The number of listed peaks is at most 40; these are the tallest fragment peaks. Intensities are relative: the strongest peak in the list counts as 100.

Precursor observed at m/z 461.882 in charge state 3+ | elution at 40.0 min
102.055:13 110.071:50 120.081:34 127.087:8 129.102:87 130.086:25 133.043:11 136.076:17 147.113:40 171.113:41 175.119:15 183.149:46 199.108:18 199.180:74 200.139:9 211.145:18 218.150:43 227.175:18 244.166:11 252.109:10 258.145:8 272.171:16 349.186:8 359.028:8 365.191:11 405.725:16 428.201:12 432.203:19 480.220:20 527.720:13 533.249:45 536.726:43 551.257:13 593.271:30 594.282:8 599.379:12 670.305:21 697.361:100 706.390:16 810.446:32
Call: TPLGDTT[Formyl]HTC[Carbamidomethyl]PR
Confidence: 45%
Also possible: TPLGDT[Formyl]THTC[Carbamidomethyl]PR 40%
Protein match: Immunoglobulin heavy constant gamma 3 (IGHG3, P01860) | Protein's organism: Homo sapiens | Precursor neutral mass: 1382.624 Da
Labelled peaks (best match):
175.119	y1
272.171	y2
432.203	y3
533.249	y4
670.305	y5
536.726	y9(2+)
593.271	y10(2+)
428.201	y11(3+)
199.108	b2
527.720	y9-H2O(2+)
171.113	a2
110.071	imm(H)
133.043	imm(C(cam))

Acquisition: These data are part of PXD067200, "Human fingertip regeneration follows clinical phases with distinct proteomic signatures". The sample was sourced from Homo sapiens. The sample: material: wound fluid; clinical group: fingertip amputation wound; treatment: silicone finger cap. The protein sample was treated with trypsin for digestion. Mass spectrometer: Q Exactive HF.